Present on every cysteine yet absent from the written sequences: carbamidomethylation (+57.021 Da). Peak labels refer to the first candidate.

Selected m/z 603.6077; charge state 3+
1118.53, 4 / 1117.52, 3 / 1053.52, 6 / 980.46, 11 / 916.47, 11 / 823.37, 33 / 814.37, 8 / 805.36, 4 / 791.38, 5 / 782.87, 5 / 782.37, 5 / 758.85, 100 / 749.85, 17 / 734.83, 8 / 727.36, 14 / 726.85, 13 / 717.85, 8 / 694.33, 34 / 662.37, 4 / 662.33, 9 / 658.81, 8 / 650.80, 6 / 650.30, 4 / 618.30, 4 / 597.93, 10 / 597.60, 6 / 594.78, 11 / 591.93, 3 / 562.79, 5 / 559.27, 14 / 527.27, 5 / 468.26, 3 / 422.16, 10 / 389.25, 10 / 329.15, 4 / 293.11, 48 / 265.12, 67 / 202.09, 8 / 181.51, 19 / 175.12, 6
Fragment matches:
mz,ion
175.12,y1 +R
389.25,y3 +TL
662.37,y5 +CI
980.46,y8 +GNM(+15.99)
1117.52,y9 +H
559.27,y9++
594.78,y10++ +A
658.81,y11++ +Q
694.33,y12++ +A
758.85,y13++ +E
823.37,y14++ +E
293.11,b2 +YE
422.16,b3 +E
916.47,y8-CH4SO
1053.52,y9-CH4SO
527.27,y9-CH4SO++
562.79,y10-CH4SO++
650.30,y11-NH3++
662.33,y12-CH4SO++
726.85,y13-CH4SO++
749.85,y13-H2O++
791.38,y14-CH4SO++
814.37,y14-H2O++
265.12,a2
597.60,precursor-H2O+++
597.93,precursor-NH3+++
329.15,internal-EAQ
650.80,y11-NH3++ M+1
727.36,y13-CH4SO++ M+1
1118.53,y9 M+1
Top candidate: YEEAQAHGNM(+15.99)CITLR (confidence 0.99)
Modifications: oxidation on M10 | Formula: C74H117N23O26S2 | Monoisotopic mass: 1807.7982 Da | Intensity explained: 88% | Cleavages seen: 10 of 14 | Source protein: AAA+ ATPase domain-containing protein (CHLRE_17g747247v5, A0A2K3CS49) | Residues: 1091-1105

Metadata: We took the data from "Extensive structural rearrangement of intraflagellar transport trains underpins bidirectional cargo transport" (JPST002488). Sampled organism(s): Chlamydomonas reinhardtii. Sample details: strain: CC-4422 (dhc1b-3, mt+); genotype: dhc1b-3 temperature-sensitive dynein-2 heavy chain mutant; material: cilia; treatment: 34 °C for 10 hours, in situ DSSO cross-linking; medium: Tris-acetate-phosphate (TAP); extract: DSSO cross-linked peptides, size exclusion chromatography fraction; fraction: SEC B12. For digestion, trypsin was used. The mass spectrometer used for acquisition was Orbitrap Eclipse.